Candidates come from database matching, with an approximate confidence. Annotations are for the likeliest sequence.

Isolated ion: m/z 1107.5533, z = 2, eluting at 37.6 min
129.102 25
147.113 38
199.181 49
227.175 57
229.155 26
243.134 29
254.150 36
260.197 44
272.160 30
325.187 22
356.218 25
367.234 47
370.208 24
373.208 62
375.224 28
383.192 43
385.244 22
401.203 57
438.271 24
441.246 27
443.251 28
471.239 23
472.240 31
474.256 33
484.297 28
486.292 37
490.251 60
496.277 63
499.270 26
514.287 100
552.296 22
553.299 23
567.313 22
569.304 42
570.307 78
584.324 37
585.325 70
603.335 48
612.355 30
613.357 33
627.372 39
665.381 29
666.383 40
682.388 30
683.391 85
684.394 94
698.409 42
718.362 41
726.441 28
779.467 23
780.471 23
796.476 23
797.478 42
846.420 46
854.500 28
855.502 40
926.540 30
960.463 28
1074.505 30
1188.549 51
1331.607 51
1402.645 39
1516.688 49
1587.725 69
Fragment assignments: 129.102 (y1-H2O); 147.113 (y1); 199.181 (a2); 227.175 (b2); 243.134 (internal-LE); 254.150 (internal-SAI-H2O); 260.197 (y2); 272.160 (internal-SAI); 356.218 (b3); 370.208 (internal-AIAN); 375.224 (y3); 401.203 (internal-LESA); 443.251 (b4); 472.240 (y4-H2O); 486.292 (a5); 490.251 (y4); 496.277 (b5-H2O); 514.287 (b5); 585.325 (y5-H2O); 603.335 (y5); 627.372 (b6); 698.409 (b7); 718.362 (y6); 846.420 (y8); 960.463 (y9); 1074.505 (y10); 1188.549 (y11); 1331.607 (y12); 1402.645 (y13); 1516.688 (y14); 1587.725 (y15)
Peptide: LLESAIANAE(me)NNNGADIDDLK
Assignment confidence: 0.90
Competing matches: none
Modifications: methylation on E10 | Calculated mass: 2213.0812 Da | Bonds covered: 18 of 20 | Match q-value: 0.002 | From protein: Large ribosomal subunit protein uL22 (rplV, Q5ZYN8) | Taxon: Legionella pneumophila | Stretches of unproven order: G14-A15

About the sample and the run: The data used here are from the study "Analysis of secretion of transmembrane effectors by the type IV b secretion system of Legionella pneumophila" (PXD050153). The material is from Legionella pneumophila. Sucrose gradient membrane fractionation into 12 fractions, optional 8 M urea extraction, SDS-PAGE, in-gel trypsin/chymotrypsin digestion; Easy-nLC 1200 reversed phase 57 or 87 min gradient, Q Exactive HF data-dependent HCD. The digesting enzyme was trypsin. How were the ions fragmented? By HCD.